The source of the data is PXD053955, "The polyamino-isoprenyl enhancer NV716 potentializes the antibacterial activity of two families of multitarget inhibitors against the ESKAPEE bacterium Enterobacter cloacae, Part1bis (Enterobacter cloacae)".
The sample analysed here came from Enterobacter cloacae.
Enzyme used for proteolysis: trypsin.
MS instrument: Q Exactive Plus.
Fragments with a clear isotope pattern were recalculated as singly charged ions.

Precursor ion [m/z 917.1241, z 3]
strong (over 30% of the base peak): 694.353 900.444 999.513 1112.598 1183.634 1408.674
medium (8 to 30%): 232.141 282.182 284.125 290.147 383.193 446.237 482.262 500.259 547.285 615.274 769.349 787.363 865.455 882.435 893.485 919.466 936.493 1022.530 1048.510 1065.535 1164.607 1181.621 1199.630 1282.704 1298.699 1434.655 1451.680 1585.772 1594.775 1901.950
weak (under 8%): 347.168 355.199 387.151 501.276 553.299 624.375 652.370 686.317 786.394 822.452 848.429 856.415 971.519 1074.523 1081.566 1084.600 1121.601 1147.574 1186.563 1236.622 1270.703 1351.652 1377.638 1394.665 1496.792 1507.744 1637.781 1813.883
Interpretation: DRVEDATLVLSVGDDVEAK(+43.01)FTGVDR, 0.90
Modified residues: carbamylation on K19; Formula: C116H189N33O44; Calculated mass: 2748.3566 Da; Precursor mass error: -2.2 ppm; Share of listed intensity explained: 64%; Bond coverage: 17 of 24; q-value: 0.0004; Organism: Enterobacter cloacae; Observed mass: 2748.350 Da; Residues the ladder does not order: D1-D5, G22-V23, D24-R25
Ions assigned: y2 (290.147); VGDD internal (387.151); y4 (446.237); b9^2 (500.259); y5 (547.285); b5 (615.274); b6 (686.317); y6 (694.353); b7-18 (769.349); b7 (787.363); y7-17 (848.429); y7 (865.455); b8-18 (882.435); b8 (900.444); y8-17 (919.466); y8 (936.493); a9 (971.519); b9 (999.513); y9-17 (1048.510); y9 (1065.535); a10 (1084.600); b10 (1112.598); y10-17 (1147.574); y10 (1164.607); b11-18 (1181.621); b11 (1199.630); a12 (1270.703); b12 (1298.699); y12-17 (1377.638); y12 (1394.665); y13-17 (1434.655); y13 (1451.680); b15 (1585.772); y15 (1637.781); b17 (1813.883)